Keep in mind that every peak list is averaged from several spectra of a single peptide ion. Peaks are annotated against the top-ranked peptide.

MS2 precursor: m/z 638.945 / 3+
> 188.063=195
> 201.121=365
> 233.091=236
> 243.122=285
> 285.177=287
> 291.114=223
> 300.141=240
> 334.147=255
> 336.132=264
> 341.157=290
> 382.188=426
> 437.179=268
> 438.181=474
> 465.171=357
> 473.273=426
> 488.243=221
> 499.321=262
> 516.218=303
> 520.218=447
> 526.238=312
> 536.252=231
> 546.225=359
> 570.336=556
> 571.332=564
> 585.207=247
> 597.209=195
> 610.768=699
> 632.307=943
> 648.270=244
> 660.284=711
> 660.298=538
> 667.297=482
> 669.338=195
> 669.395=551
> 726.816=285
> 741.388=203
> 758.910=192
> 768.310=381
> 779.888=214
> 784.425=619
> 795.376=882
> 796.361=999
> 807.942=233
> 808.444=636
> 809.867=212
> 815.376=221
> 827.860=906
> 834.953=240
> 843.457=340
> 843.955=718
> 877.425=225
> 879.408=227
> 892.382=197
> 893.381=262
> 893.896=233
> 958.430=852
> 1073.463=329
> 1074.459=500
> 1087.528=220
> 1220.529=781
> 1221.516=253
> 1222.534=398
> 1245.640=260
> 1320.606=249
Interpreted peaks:
632.307  y5
795.376  y6 +Y
958.430  y7 +Y
1073.463  y8 +D
1220.529  y9 +F
610.768  y9++
660.298  y10++ +V
827.860  y13++ +GFM
892.382  y14++ +E
465.171  b4
233.091  a2
437.179  a4
336.132  internal GFM
1221.516  y9 M+1
Rank 1: MEGFMVFDYYGQYHK
Assignment confidence: 99%
Other possibilities: none
Modified residues: none | Elemental formula: C90H119N19O24S2 | Calculated mass: 1913.8117 Da | Backbone bonds with an ion: 9 of 14 | Order taken from the database: G3-F4, G11-K15

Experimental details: The origin of the sample is Zea mays. These are CID spectra.